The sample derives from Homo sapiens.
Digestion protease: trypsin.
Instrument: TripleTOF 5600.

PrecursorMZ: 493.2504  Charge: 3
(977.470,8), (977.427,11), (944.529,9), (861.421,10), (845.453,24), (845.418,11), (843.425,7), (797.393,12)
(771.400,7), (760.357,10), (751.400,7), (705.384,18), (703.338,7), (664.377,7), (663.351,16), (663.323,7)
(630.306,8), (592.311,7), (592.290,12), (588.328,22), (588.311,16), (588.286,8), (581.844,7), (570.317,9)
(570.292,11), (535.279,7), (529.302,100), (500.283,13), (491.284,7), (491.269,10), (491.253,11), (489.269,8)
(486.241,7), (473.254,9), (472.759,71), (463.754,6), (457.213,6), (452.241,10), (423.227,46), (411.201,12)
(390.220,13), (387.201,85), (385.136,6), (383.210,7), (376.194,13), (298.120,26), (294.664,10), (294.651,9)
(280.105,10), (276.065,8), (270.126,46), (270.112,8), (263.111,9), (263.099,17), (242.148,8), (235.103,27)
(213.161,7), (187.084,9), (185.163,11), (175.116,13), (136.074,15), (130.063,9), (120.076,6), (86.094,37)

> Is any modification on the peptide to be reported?
None to report.

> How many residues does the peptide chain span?
It contains 14 residues.

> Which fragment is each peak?
* 175.116 = y(1) +R
* 491.253 = y(5)
* 588.311 = y(6) +P
* 294.664 = y(6) 2+
* 703.338 = y(7) +D
* 760.357 = y(8) +G
* 861.421 = y(9) +T
* 263.099 = b(2) +DF
* 376.194 = b(3) +I
* 489.269 = b(4) +I
* 473.254 = y(5)-H2O
* 570.292 = y(6)-H2O
* 86.094 = imm L/I

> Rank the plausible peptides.
- DFIIQTGDPTGTGR, confident, 99%

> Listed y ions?
y1, y5, y6, y7, y8 and y9.

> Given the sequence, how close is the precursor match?
The error is +5.7 ppm, given a calculated m/z of 493.2476.

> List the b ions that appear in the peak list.
b2, b3 and b4.

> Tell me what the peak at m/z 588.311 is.
That's y(6) at m/z 588.311, in other words the last 6 residues (PTGTGR), charge 1+.